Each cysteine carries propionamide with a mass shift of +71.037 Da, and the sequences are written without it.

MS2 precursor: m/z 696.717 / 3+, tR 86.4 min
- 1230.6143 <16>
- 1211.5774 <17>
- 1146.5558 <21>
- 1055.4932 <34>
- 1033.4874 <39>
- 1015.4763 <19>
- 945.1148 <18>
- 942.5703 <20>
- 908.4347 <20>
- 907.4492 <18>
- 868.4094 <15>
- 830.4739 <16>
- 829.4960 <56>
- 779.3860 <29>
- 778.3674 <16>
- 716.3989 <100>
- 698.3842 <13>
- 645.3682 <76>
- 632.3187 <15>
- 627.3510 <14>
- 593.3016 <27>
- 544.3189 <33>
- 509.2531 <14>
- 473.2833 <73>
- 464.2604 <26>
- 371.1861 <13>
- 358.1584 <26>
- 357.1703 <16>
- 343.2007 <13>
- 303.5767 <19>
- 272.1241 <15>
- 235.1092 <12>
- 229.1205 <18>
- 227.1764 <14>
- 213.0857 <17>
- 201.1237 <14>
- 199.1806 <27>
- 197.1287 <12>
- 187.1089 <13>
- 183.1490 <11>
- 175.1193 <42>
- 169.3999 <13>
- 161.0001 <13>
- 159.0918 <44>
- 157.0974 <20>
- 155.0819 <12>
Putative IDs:
1. LDELQEFSAIILATAGLQR (99%)
Mods: none
Calculated mass: 2087.1263 Da
Intensity explained: 56%
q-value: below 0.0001
Taxon: Bos taurus
Neutral mass: 2087.129 Da
Matched peaks:
mz,ion
175.1193,y1
199.1806,int II-CO
201.1237,a2
227.1764,int II
229.1205,b2
235.1092,int FS
343.2007,int TAGL
358.1584,b3
473.2833,y4
544.3189,y5
627.3510,y6-H2O
645.3682,y6
698.3842,y7-H2O
716.3989,y7
829.4960,y8
942.5703,y9
1015.4763,b9-H2O
1033.4874,b9
1146.5558,b10

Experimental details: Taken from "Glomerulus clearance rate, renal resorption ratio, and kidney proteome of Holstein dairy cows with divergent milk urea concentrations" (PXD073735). The analysed material came from Bos taurus. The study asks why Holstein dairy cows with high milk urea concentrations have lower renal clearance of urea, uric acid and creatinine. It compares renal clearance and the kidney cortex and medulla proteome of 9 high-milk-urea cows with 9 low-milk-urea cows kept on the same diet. Cleaved with trypsin. Acquisition instrument: Q Exactive HF.